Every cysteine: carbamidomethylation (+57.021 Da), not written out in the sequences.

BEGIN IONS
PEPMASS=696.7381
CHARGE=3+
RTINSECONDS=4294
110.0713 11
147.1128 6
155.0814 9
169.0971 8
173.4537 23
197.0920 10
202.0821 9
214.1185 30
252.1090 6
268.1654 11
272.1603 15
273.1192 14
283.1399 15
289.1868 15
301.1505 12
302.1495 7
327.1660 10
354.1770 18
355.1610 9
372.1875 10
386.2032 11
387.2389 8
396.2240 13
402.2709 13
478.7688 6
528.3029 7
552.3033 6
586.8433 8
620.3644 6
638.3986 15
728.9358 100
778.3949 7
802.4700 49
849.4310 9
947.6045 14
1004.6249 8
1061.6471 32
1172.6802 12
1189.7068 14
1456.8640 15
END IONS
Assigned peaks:
imm. H: 110.0713
y1: 147.1128
PG internal: 155.0814
b2-17: 197.0920
NS internal: 202.0821
b2: 214.1185
PGI internal: 268.1654
y3-17: 272.1603
NSA internal: 273.1192
b3-18: 283.1399
y3: 289.1868
b3: 301.1505
FPG internal: 302.1495
b4-18: 354.1770
b4-17: 355.1610
b4: 372.1875
NSAI internal: 386.2032
PGIQ internal: 396.2240
y4: 402.2709
y12-17^2: 586.8433
y6: 638.3986
y15^2: 728.9358
y16^2: 802.4700
y9: 947.6045
y10: 1004.6249
y11: 1061.6471
y12-17: 1172.6802
y12: 1189.7068
y15: 1456.8640
Ranked matches:
#1 VNSAIFPGIQGGPLVHVIAAK (0.99)
Modified residues: none | Chemical formula: C97H158N26O25 | Calculated monoisotopic mass: 2087.1891 Da | Matched intensity: 84% | Bond coverage: 13 of 20 | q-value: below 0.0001 | From protein: Serine hydroxymethyltransferase (glyA1, A0AA86ALX2) | Residues: 246-266 | Neutral mass: 2087.192 Da | Residues whose order the peaks leave open: V1-N2, P7-I9, P13-V15, H16-V17

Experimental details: Species listed for the study: Sulfurospirillum multivorans and Sulfurospirillum cavolei NBRC 109482. Cells lysed by bead mill; crude extract run briefly into SDS gel, band excised, reduced, alkylated, trypsin digested, ZipTip desalted; nano-LC C18 90 min gradient, Orbitrap Fusion DDA with HCD. Recorded for this sample: material: cells; extract: crude extract, short SDS gel cleanup. Proteolysis: trypsin. Run on Orbitrap Fusion, fragmented with HCD.